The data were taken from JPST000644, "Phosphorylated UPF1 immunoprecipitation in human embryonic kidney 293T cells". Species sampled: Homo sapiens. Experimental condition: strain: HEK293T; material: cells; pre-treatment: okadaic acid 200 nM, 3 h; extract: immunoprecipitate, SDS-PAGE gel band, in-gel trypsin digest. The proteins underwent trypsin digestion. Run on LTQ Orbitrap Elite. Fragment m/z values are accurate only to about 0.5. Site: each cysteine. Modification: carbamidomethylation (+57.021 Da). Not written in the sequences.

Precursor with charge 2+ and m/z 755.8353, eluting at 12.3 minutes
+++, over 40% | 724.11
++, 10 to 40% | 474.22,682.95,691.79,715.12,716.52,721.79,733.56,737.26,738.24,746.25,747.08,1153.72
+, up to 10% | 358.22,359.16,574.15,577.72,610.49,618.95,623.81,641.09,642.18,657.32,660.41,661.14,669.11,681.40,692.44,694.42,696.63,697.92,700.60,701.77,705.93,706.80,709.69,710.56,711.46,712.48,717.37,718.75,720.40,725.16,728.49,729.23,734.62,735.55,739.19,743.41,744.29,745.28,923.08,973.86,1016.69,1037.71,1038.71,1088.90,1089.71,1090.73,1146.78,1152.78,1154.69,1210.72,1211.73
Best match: RSDDM[Oxidation]FTFHGPGK
Match confidence: almost certain
Close rivals: none close
Calculated mass: 1509.6671 Da
Mass error: -7.3 ppm
Explained intensity: 21%
Bonds covered: 7 of 12
Protein's organism: Homo sapiens
Observed mass: 1509.656 Da
Annotation: 747.08: prec-H2O^2+, 474.22: b4, 1153.72: b9, 682.95: b12^2+, 642.18: y6, 358.22: y4, 1154.69: b9 isotope, 1016.69: b8, 1037.71: y9, 1210.72: b10, 743.41: y7, 1211.73: b10 isotope, 1038.71: y9 isotope